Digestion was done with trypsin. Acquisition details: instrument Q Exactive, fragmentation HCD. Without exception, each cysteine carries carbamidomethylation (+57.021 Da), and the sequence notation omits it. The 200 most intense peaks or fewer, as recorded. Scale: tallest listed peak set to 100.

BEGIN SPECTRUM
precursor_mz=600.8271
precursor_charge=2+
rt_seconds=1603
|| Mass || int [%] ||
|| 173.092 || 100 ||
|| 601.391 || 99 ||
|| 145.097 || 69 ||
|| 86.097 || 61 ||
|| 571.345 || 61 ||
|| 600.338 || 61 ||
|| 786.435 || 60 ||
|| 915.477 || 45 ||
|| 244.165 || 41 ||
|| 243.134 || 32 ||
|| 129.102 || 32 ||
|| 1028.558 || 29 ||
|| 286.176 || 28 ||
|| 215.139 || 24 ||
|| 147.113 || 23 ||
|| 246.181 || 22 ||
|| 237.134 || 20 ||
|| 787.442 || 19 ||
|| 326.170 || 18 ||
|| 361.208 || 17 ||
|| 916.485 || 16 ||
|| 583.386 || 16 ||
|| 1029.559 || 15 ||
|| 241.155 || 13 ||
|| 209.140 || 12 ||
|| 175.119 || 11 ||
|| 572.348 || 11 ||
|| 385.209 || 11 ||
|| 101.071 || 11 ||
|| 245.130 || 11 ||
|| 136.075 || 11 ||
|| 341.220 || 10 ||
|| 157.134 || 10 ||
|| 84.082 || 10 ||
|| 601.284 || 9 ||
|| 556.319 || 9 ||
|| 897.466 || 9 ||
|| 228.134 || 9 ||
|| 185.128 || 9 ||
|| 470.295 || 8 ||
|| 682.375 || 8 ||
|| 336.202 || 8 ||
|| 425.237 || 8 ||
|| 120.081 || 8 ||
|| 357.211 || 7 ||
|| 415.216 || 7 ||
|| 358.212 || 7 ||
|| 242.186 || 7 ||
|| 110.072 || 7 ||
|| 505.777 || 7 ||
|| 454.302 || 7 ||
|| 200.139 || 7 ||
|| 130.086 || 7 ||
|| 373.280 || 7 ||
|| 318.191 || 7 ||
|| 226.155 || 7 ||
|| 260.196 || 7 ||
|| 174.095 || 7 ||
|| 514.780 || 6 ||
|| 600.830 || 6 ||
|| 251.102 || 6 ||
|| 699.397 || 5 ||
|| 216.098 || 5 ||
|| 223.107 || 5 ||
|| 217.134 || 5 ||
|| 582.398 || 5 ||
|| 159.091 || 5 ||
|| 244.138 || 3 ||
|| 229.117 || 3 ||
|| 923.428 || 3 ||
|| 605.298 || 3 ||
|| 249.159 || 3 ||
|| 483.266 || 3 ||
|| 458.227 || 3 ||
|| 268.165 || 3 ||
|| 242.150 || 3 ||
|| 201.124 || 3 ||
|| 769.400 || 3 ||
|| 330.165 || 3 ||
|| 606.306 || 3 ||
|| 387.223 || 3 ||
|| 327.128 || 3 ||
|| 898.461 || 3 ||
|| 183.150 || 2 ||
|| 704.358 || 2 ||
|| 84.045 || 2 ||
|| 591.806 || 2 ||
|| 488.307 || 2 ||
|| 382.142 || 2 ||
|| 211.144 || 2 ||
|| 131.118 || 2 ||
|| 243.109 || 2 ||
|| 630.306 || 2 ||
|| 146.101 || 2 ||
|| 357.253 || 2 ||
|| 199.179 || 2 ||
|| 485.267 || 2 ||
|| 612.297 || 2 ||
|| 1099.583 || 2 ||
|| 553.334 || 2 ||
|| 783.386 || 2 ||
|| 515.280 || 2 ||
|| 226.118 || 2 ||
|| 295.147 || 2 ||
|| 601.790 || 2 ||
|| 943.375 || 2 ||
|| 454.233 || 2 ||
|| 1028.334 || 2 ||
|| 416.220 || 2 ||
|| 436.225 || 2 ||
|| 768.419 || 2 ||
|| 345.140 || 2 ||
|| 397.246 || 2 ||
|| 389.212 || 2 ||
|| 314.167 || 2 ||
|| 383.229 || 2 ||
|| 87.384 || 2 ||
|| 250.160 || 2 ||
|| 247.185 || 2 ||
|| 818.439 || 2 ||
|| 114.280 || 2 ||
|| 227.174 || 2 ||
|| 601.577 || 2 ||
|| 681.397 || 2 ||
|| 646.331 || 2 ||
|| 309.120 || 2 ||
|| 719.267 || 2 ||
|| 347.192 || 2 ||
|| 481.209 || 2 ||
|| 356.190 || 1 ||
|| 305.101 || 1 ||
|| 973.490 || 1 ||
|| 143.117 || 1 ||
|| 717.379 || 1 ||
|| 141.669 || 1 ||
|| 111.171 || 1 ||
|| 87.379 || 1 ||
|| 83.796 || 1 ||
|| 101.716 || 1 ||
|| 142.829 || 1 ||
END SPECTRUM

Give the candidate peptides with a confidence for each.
{"TALESQPIDVK": "99%"}

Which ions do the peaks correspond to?
147.113	y1
246.181	y2
361.208	y3
571.345	y5
699.397	y6
786.435	y7
915.477	y8
1028.558	y9
514.780	y9^2
1099.583	y10
173.092	b2
286.176	b3
415.216	b4
630.306	b6
129.102	y1-H2O
130.086	y1-NH3
553.334	y5-H2O
681.397	y6-H2O
682.375	y6-NH3
768.419	y7-H2O
769.400	y7-NH3
385.209	y7-NH3^2
897.466	y8-H2O
505.777	y9-H2O^2
268.165	b3-H2O
612.297	b6-H2O
145.097	a2
387.223	a4
600.830	precursor^2
157.134	int. AL-CO
183.150	int. PI-CO
185.128	int. AL
201.124	int. ID-CO
211.144	int. PI
215.139	int. LE-CO
216.098	int. SQ
226.118	int. QP
229.117	int. ID
243.134	int. LE
326.170	int. PID
327.128	int. ESQ-H2O
330.165	int. LES
345.140	int. ESQ
425.237	int. PIDV
458.227	int. LESQ
84.045	imm(E-H2O)
84.082	imm(K-NH3)
86.097	imm(L/I)
101.071	imm(Q)
146.101	a2+i
174.095	b2+i
244.138	int. LE+i
247.185	y2+i
416.220	b4+i
515.280	y9^2+i
572.348	y5+i
787.442	y7+i
898.461	y8-H2O+i
916.485	y8+i
1029.559	y9+i